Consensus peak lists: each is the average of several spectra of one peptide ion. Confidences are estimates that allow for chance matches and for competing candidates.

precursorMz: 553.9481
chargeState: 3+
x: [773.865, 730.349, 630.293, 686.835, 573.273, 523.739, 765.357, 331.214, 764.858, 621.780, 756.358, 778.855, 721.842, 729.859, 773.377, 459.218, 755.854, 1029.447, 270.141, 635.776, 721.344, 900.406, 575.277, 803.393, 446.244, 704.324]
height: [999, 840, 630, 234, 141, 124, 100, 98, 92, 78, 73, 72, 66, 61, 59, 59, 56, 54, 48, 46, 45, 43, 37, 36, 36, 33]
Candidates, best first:
1. LSSINVENVEEN(+0.98)RR	0.95
2. LSSINVEN(+0.98)VEENRR	0.05
Formula: C67H114N22O27; Intensity explained: 91%; Protein: Fructose-bisphosphate aldolase, cytoplasmic isozyme (P08440); Position in protein: 40-53; Taxon: Zea mays; Order not shown by the fragments: none
Interpreted peaks (best match): 270.141 b3-H2O, 331.214 y2, 446.244 y3, 459.218 y7^2, 523.739 y8^2, 573.273 y9^2, 575.277 y4, 621.780 y10-NH3^2, 630.293 y10^2, 686.835 y11^2, 704.324 y5, 721.344 y12-H2O^2, 721.842 y12-NH3^2, 730.349 y12^2, 764.858 y13-H2O^2, 765.357 y13-NH3^2, 773.865 y13^2, 803.393 y6, 900.406 y7-NH3, 1029.447 y8-NH3

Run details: The sample was prepared from Zea mays. Fragment ions were generated by CID.